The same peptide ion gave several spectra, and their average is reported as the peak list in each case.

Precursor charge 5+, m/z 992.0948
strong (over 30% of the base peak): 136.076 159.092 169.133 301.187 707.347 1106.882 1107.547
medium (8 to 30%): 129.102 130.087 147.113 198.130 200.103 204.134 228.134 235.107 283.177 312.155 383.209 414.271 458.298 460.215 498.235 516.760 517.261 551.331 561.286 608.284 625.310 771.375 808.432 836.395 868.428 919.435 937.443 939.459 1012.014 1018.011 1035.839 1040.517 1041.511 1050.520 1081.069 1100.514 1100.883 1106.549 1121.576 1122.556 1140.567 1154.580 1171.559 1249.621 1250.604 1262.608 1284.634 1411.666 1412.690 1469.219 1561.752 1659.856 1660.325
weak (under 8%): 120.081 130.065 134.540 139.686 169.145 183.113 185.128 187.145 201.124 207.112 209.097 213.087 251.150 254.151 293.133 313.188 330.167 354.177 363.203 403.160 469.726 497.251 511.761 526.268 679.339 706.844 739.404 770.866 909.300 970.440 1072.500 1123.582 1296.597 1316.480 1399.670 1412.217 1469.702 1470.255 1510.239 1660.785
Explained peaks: 301.187 = y3 | 159.092 = immonium W | 136.076 = immonium Y | 707.347 = b7 | 1106.882 = y29^3 M+1 | 1121.576 = b11 | 1041.511 = y9 M+1 | 1249.621 = b12 | 1040.517 = y9 | 1171.559 = y10 | 937.443 = b9 | 129.102 = y1-H2O | 1050.520 = b10 | 836.395 = b8 | 608.284 = b6 | 414.271 = y4 | 517.261 = b10-NH3^2 | 919.435 = b9-H2O | 204.134 = y2 | 383.209 = internal PVW | 1284.634 = y11 | 200.103 = internal AQ | 516.760 = b10-H2O^2 | 561.286 = b11^2 | 235.107 = internal YA | 460.215 = b9-H2O^2 | 1106.549 = y29^3 | 1250.604 = b12 M+1 | 1012.014 = y18^2 | 939.459 = y8 | 1412.690 = b13 | 312.155 = internal VET-H2O | 147.113 = y1 | 808.432 = y7 | 625.310 = b12^2 | 283.177 = y3-H2O | 228.134 = internal AGV | 771.375 = b15^2 M+1 | 551.331 = y5 | 130.087 = y1-NH3 | 1399.670 = y12 | 770.866 = b15^2 | 330.167 = internal VET | 497.251 = internal PVWN | 254.151 = internal GVP | 251.150 = internal HL | 706.844 = b13^2 | 185.128 = internal LA | 120.081 = immonium F | 313.188 = internal LAQ | 207.112 = internal YA-CO | 511.761 = y9-H2O^2 | 354.177 = b7^2
Candidate peptides:
* GHGQEVVETLAQYAGVPVWNGLTNEFHPTQLLADLMTMQEHLPGK (prob. 0.99)
PTMs: none | Chemical formula: C221H339N59O67S2 | Calculated monoisotopic mass: 4955.4375 Da | Order taken from the database: G1-V6, A14-G15, P17-H27, P28-A33, Q39-E40

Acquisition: The sample under study is from Escherichia coli. For these spectra the fragmentation method was HCD.